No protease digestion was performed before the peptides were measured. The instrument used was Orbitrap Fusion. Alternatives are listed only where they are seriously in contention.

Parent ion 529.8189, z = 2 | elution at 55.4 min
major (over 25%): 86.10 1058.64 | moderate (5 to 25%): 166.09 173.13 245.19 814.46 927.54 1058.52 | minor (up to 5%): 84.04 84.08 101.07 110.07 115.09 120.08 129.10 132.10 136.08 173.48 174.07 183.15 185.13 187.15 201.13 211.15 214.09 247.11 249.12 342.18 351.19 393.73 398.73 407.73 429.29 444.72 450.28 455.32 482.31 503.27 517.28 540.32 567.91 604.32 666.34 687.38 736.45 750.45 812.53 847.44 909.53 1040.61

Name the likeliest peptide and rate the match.
1) VM[Oxidation]QKTPIIL - very high, 99%

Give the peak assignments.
{"84.04": "Imm-Q-NH3", "84.08": "Imm-K-NH3", "86.10": "Imm-L/I", "101.07": "Imm-Q", "132.10": "y1", "245.19": "y2", "247.11": "b2", "342.18": "b6-H2O 2+", "351.19": "b6 2+", "398.73": "b7-H2O 2+", "407.73": "b7 2+", "455.32": "y4", "503.27": "b4", "540.32": "b5-CH4SO", "604.32": "b5", "750.45": "b7-CH4SO", "812.53": "y7", "814.46": "b7", "909.53": "b8-H2O", "927.54": "b8"}

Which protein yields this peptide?
Nonsense-mediated mRNA decay factor SMG9 (SMG9, Q9H0W8), residues 60 to 68.

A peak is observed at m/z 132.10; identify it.
Ion y1 is the peak at m/z 132.10: the last residue (L), charge 1+.

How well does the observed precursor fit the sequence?
Theoretical m/z 529.8176; mass error +2.5 ppm.

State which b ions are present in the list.
b2, b4, b5, b6, b7 and b8.